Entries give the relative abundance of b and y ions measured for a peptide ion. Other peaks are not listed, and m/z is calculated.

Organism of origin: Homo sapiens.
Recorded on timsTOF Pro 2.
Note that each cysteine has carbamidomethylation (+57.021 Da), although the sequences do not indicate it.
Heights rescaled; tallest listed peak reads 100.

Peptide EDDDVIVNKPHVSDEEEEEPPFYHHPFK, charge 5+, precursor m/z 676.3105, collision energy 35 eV
{333.180, 21} y5²⁺
{360.104, 21} b3
{391.234, 20} y3
{488.245, 32} y7²⁺
{528.293, 32} y4
{536.772, 30} y8²⁺
{563.275, 24} b10²⁺
{574.199, 20} b5
{585.298, 100} y9²⁺
{649.819, 16} y10²⁺
{724.854, 16} b13²⁺
{786.352, 24} b7
{846.889, 23} b15²⁺
{975.932, 15} b17²⁺
{1072.536, 24} y8

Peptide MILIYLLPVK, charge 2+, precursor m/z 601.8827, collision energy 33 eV
{245.132, 58} b2
{343.234, 69} y3
{358.216, 86} b3
{456.318, 47} y4
{471.300, 6} b4
{569.402, 56} y5
{732.465, 67} y6
{747.447, 54} b6
{845.549, 100} y7
{958.634, 43} y8
{1071.718, 49} y9

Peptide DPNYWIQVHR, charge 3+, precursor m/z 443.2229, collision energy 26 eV
{312.178, 33} y2
{326.698, 20} y5²⁺
{327.130, 30} b3
{411.246, 36} y3
{501.269, 34} y7²⁺
{539.305, 100} y4
{558.291, 42} y8²⁺
{652.389, 38} y5
{676.273, 45} b5
{838.468, 10} y6
{1001.532, 32} y7

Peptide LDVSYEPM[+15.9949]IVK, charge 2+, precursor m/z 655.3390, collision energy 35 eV
{229.118, 55} b2
{328.187, 81} b3
{506.301, 58} y4
{603.353, 54} y5
{707.325, 83} b6
{732.396, 100} y6
{895.459, 57} y7
{982.491, 48} y8
{1081.560, 79} y9

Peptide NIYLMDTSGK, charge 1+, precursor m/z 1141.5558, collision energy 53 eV
{392.214, 40} y4
{507.241, 100} y5
{635.322, 46} b5
{638.281, 77} y6
{750.349, 30} b6
{751.365, 51} y7
{851.397, 39} b7
{914.429, 44} y8

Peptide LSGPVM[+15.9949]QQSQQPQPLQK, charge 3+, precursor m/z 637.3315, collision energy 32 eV
{355.713, 67} y6²⁺
{454.266, 79} b5
{485.308, 78} y4
{601.301, 100} b6
{710.420, 79} y6
{728.864, 78} y12²⁺
{729.360, 47} b7
{838.478, 57} y7
{857.419, 44} b8
{898.952, 57} y16²⁺
{966.537, 19} y8
{1072.509, 60} b10
{1200.568, 67} b11

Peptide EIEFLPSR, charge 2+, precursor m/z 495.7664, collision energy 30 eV
{243.134, 15} b2
{359.204, 78} y3
{372.177, 11} b3
{472.288, 34} y4
{619.356, 58} y5
{748.399, 100} y6
{861.483, 4} y7

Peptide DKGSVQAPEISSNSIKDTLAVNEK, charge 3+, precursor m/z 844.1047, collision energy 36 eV
{244.129, 62} b2
{301.151, 60} b3
{388.183, 84} b4
{390.198, 70} y3
{487.251, 69} b5
{560.304, 75} y5
{615.310, 37} b6
{686.347, 35} b7
{753.394, 46} y14²⁺
{774.436, 54} y7
{889.463, 40} y8
{912.442, 55} b9
{922.984, 100} y17²⁺
{958.502, 52} y18²⁺
{1017.557, 40} y9
{1021.524, 55} b20²⁺
{1022.531, 48} y19²⁺
{1025.526, 82} b10
{1072.066, 72} y20²⁺
{1128.079, 51} b22²⁺
{1130.642, 29} y10
{1144.092, 78} y22²⁺